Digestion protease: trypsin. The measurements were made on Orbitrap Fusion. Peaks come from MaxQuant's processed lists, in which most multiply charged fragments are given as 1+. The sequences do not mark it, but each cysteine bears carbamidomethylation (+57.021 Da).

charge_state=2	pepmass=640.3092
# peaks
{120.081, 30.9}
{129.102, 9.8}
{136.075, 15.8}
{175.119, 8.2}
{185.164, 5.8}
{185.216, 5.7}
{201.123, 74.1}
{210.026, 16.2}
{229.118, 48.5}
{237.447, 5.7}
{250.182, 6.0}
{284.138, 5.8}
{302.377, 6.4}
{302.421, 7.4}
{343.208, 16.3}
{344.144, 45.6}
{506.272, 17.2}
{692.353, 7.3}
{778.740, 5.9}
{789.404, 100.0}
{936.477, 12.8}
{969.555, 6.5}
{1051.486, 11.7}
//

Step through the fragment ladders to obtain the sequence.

Converting the precursor at m/z 640.3092 (2+) to neutral mass gives 1278.604 Da.

y ions read from the C-terminal end; the starting point is water plus a proton (19.018):
y1 175.119: +156.101 = R
y3 343.208: +168.089 = possibly A + P
y4 506.272: +163.064 = Y
y5 692.353: +186.081 = W
y6 789.404: +97.051 = P
y7 936.477: +147.073 = F
y8 1051.486: +115.009 = D
From the end of the y ladder to the whole peptide (MH+): 228.13 = possibly D + L/I, or E + V

b ladder as read from the N-terminus, with a proton (1.007) as the base:
b2 229.118: +228.111 = possibly D + L/I, or E + V, or M + P
b3 344.144: +115.026 = D

The steps fix [228.111 Da]DFPWY[168.089 Da]R, where a mass stands for residues that they leave open.

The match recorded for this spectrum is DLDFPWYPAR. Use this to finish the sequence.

- DL: calculated 228.111, observed 228.111
- PA: calculated 168.090, observed 168.089
Peptide mass: 1278.603 Da (calculated).

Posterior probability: 99%
Matched peaks: y(6) at 789.404, a(2) at 201.123, b(2) at 229.118, b(3) at 344.144, imm F at 120.081, y(4) at 506.272, y(3) at 343.208, imm Y at 136.075, y(7) at 936.477, y(8) at 1051.486, y(1) at 175.119, y(5) at 692.353, internal-PW at 284.138